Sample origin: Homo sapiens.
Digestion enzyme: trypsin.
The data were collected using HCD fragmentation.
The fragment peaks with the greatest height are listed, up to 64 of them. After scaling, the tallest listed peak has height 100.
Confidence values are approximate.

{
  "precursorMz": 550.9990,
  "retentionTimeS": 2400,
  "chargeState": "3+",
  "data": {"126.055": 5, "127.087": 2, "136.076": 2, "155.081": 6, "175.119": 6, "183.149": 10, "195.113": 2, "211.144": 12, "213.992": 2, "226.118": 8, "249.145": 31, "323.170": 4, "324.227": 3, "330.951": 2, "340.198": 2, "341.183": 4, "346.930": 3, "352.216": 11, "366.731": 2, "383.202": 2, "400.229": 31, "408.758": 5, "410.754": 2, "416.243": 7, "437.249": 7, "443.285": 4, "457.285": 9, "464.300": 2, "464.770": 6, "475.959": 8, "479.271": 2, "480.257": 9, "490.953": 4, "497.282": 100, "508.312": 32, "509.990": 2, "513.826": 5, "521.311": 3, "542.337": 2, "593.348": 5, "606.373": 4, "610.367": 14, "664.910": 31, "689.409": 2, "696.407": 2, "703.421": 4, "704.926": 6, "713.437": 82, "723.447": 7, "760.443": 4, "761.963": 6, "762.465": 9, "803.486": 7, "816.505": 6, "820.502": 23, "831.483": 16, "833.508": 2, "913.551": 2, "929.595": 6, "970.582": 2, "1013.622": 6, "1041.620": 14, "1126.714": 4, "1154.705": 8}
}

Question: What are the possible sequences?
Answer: AGPPPLRAAPLLPPGAR
Confidence in the match: confident, 99%

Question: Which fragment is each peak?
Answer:
internal GP-CO	127.087
internal GP	155.081
y1+	175.119
internal PL-CO	183.149
internal PP	195.113
internal PL	211.144
b3+	226.118
y5++	249.145
b4+	323.170
internal PLL	324.227
y4-NH3+	383.202
y4+	400.229
y8++	410.754
b9++	416.243
internal PPLR	464.300
b10++	464.770
y14+++	475.959
y5-NH3+	480.257
y5+	497.282
y15+++	508.312
b11++	521.311
internal PPLRAA	606.373
y6+	610.367
y13++	664.910
b7+	689.409
b15++	703.421
y14-NH3++	704.926
y14++	713.437
y7+	723.447
b8+	760.443
y15++	761.963
y15++ iso1	762.465
a9+	803.486
y8+	820.502
b9+	831.483
a11+	1013.622
b11+	1041.620
a12+	1126.714
b12+	1154.705